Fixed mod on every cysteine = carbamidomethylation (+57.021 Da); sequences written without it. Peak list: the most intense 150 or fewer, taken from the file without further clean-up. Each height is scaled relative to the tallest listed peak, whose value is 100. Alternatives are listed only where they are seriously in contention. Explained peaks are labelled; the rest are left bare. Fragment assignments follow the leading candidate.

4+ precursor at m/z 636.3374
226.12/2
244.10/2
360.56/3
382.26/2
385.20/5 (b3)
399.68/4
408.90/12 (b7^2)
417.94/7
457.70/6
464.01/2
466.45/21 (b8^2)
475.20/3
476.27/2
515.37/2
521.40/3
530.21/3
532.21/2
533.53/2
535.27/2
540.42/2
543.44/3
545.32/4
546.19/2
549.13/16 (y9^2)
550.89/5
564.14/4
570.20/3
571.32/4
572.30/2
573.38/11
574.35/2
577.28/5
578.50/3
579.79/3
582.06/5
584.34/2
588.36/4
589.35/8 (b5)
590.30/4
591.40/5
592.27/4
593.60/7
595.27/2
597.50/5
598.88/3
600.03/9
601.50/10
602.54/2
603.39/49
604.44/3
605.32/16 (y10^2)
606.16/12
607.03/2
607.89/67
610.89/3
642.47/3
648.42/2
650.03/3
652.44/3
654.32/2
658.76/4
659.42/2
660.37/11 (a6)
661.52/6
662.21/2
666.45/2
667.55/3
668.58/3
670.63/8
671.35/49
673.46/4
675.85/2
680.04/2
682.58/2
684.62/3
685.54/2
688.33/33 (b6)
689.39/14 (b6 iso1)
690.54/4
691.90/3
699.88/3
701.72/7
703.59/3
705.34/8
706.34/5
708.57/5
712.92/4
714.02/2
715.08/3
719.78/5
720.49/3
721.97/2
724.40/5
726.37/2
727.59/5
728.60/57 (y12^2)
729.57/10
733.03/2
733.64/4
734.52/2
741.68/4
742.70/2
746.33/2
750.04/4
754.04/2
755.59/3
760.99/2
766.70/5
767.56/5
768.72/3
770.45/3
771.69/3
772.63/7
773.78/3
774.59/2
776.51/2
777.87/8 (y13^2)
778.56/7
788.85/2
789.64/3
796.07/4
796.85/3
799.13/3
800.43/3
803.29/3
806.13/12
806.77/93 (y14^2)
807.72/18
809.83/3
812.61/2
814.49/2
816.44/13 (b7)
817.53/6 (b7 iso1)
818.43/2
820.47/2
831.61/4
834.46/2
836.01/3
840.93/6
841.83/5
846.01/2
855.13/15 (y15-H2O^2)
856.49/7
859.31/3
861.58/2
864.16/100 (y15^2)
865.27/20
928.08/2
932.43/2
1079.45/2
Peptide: DLRFGVKN(+0.98)GVDMIFASFIRRAE 0.75

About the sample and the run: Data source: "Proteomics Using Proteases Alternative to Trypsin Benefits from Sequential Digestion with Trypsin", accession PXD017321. The sample analysed here came from Schizosaccharomyces pombe OY26. Sample details: strain: oy26; material: whole cell lysate; extract: in-gel digest with AspN. The protease used was Asp-N. MS/MS on LTQ Orbitrap Elite, fragmentation by CID. Fragment m/z values are accurate only to about 0.5.